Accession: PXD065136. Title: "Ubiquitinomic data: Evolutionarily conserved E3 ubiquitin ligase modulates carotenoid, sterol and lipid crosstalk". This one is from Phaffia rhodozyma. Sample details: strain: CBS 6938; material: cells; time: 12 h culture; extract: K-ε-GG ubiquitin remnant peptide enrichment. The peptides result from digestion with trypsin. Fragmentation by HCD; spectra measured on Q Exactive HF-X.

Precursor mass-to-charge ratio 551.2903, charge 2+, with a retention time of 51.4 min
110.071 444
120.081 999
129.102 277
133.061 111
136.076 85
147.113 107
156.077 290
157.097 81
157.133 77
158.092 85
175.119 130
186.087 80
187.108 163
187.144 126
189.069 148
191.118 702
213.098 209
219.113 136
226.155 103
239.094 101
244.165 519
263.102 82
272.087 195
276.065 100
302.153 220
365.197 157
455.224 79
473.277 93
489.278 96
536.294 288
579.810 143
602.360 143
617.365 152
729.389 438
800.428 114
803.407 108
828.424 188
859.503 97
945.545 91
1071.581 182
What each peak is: y_1-NH3 158.09; y_1 175.12; b_2 189.07; b_3 302.15; y_6(2+) 365.20; y_6 729.39; y_7 800.43
Best match: MGLAPETLNR (highly likely)
PTMs: none
Formula: C46H80N14O15S
Theoretical neutral mass: 1100.5648 Da
Precursor mass error: +1.1 ppm
Matched intensity: 16%
Cleavages seen: 4 of 9
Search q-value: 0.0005
Organism: Phaffia rhodozyma
Neutral mass: 1100.566 Da
Residues whose order the peaks leave open: M1-G2, P5-N9